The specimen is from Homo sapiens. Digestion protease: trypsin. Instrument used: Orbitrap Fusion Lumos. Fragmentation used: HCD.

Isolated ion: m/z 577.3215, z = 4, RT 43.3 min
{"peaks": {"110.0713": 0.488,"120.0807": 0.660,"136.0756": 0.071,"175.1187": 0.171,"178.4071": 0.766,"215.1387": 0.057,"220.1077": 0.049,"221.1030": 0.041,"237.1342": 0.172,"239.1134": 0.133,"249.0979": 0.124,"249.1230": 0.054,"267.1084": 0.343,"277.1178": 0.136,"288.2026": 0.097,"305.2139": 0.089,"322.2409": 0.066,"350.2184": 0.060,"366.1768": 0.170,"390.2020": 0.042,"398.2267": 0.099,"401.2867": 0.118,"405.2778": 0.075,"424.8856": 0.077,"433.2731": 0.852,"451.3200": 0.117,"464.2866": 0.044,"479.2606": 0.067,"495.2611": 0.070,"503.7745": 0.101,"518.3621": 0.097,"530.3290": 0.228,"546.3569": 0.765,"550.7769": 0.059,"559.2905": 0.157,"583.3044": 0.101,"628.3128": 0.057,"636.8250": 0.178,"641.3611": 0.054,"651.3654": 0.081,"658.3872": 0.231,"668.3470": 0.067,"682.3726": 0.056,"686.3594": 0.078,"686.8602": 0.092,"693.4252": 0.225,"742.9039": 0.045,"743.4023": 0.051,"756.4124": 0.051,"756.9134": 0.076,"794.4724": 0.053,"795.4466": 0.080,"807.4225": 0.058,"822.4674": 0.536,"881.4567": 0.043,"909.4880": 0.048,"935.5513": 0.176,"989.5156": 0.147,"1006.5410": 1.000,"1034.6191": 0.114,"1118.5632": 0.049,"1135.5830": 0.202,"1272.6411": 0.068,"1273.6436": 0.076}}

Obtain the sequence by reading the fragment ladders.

Neutral mass 2305.257 Da (precursor m/z 577.3215, 4+).

y series read C-terminus first; origin at water plus a proton (19.018):
y1 175.1187: +156.1009 = R
y2 288.2026: +113.0839 = L/I
y3 401.2867: +113.0841 = L/I
y4 530.3290: +129.0423 = E
y5 658.3872: +128.0582 = Q
y6 795.4466: +137.0594 = H
y7 909.4880: +114.0414 = N
y8 1006.5410: +97.0530 = P
y9 1135.5830: +129.0420 = E
y10 1272.6411: +137.0581 = H
End of the y ladder to MH+: 1033.62 = unidentified residues

The b-ion series, read from the N-terminus, with a start of 1.007 (one proton):
b1 433.2731: +432.2658 = Q with the terminal +304.21
b2 546.3569: +113.0838 = L/I
b3 693.4252: +147.0683 = F
b4 822.4674: +129.0422 = E
b5 935.5513: +113.0839 = L/I
b6 1034.6191: +99.0678 = V

The matched sequence, (tmtpro)-QIFEIVHEPNHQEILR, has a theoretical mass of 2305.250 Da. The steps do not tell L from I, so the letters chosen there are not shown by the ladders.

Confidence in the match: 99%
Peak assignments: 175.1187 y1 +R; 288.2026 y2 +L; 401.2867 y3 +I; 530.3290 y4 +E; 658.3872 y5 +Q; 795.4466 y6 +H; 398.2267 y6++; 909.4880 y7 +N; 1006.5410 y8 +P; 503.7745 y8++; 1135.5830 y9 +E; 1272.6411 y10 +H; 636.8250 y10++; 424.8856 y10+++; 686.3594 y11++ +V; 742.9039 y12++ +I; 807.4225 y13++ +E; 433.2731 b1 +(tmtpro)-Q; 546.3569 b2 +I; 693.4252 b3 +F; 822.4674 b4 +E; 935.5513 b5 +I; 1034.6191 b6 +V; 756.4124 b10++; 641.3611 y5-NH3; 989.5156 y8-NH3; 495.2611 y8-NH3++; 1118.5632 y9-NH3; 559.2905 y9-H2O++; 628.3128 y10-NH3++; 405.2778 a1; 518.3621 a2; 794.4724 a4; 237.1342 VH internal; 239.1134 HE-CO internal; 249.0979 HE-H2O internal; 249.1230 FE-CO internal; 267.1084 HE internal; 277.1178 FE internal; 350.2184 IVH internal; 366.1768 VHE internal; 390.2020 IFE internal; 479.2606 EIVH internal; 110.0713 H immonium; 120.0807 F immonium; 305.2139 cleaved tag; 686.8602 y11++ isotope; 743.4023 y12++ isotope; 756.9134 b10++ isotope; 1273.6436 y10 isotope